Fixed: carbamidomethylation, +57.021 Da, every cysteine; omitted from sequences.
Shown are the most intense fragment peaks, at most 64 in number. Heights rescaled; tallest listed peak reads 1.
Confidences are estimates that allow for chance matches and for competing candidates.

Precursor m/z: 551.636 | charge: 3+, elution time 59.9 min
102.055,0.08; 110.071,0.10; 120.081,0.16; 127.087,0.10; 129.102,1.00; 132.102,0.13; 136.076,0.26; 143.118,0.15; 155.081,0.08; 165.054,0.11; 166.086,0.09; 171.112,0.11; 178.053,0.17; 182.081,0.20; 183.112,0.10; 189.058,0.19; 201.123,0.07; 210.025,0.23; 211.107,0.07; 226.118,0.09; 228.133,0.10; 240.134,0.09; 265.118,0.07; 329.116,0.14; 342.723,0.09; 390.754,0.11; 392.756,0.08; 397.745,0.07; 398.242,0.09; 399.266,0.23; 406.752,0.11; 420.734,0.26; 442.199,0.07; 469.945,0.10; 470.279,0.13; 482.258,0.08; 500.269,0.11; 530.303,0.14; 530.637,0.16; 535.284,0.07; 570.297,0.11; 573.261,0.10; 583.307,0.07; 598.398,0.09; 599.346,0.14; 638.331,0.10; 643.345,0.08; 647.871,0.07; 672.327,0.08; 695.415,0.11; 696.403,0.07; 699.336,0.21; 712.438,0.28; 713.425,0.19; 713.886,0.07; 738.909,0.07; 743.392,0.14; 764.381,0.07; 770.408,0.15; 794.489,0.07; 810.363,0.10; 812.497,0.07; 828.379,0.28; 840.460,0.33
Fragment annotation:
- 102.055: Imm-E
- 136.076: Imm-Y
- 182.081: y1
- 211.107: b2-NH3
- 228.133: b2
- 265.118: y2-CH4SO
- 329.116: y2
- 442.199: y3
- 500.269: internal LEEK
- 530.303: precursor-CH4SO+++
- 530.637: precursor-CH4SO+++ isotope
- 570.297: y4
- 599.346: b5
- 699.336: y5
- 712.438: b6
- 764.381: y6-CH4SO
- 770.408: y12++
- 810.363: y6-H2O
- 828.379: y6
Possible sequences:
1. LNKKDLLEEKIM(+15.99)Y [0.99]
PTMs: oxidation on M12
Formula: C74H125N17O23S
Explained intensity: 31%
Bond coverage: 10 of 12
Residues whose order the peaks leave open: K3-D5

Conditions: The origin of the sample is Homo sapiens. Experimental condition: material: prefrontal cortex, sarkosyl-insoluble filament extract; clinical group: FTLD-TDP type C; extract: sarkosyl-insoluble, chymotrypsin digest; fraction: 3. The peptides result from digestion with chymotrypsin. Spectra were recorded on Q Exactive Plus using HCD fragmentation.